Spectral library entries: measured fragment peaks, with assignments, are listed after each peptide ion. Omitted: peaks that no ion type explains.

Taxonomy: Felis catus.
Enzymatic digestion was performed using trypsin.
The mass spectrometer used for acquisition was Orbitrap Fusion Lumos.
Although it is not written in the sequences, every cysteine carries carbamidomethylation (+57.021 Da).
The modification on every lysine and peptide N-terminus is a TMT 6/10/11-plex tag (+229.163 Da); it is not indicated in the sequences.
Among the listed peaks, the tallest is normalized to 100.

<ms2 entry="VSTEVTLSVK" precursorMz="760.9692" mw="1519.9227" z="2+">
<mz>230.17 301.24 329.24 376.28 416.27 475.34 562.38 563.39 646.36 675.46 745.43 776.51 846.48 875.57 1105.66 1127.65 1192.70</mz>
<ab>100 17 24 55 11 15 22 7 33 10 17 23 14 10 8 10 21</ab>
<label>"intact tag" "a1" "b1" "y1" "b2" "y2" "y3" "y3 iso1" "b4" "y4" "b5" "y5" "b6" "y6" "y8" "b9-H2O" "y9"</label>
</ms2>
Assignment confidence: very strong

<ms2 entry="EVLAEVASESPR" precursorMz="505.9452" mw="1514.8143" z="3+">
<mz>102.05 143.12 171.11 175.12 201.09 230.17 255.14 272.17 342.18 430.29 458.28 470.23 488.25 543.37 557.27 571.36 575.28 628.30 642.40 646.31 743.45 745.38 771.44 856.41 870.51 874.42</mz>
<ab>10 2 2 11 6 10 13 5 4 4 24 3 12 3 2 46 52 7 47 59 8 14 100 3 8 4</ab>
<label>"immonium E" "VA-CO internal" "VA internal" "y1" "AE internal" "intact tag" "y2-NH3" "y2" "y3-NH3" "a2" "b2" "y4-H2O" "y4" "a3" "y5-H2O" "b3" "y5" "y6-H2O" "b4" "y6" "a5" "y7" "b5" "y8-H2O" "b6" "y8"</label>
</ms2>
Assignment confidence: very strong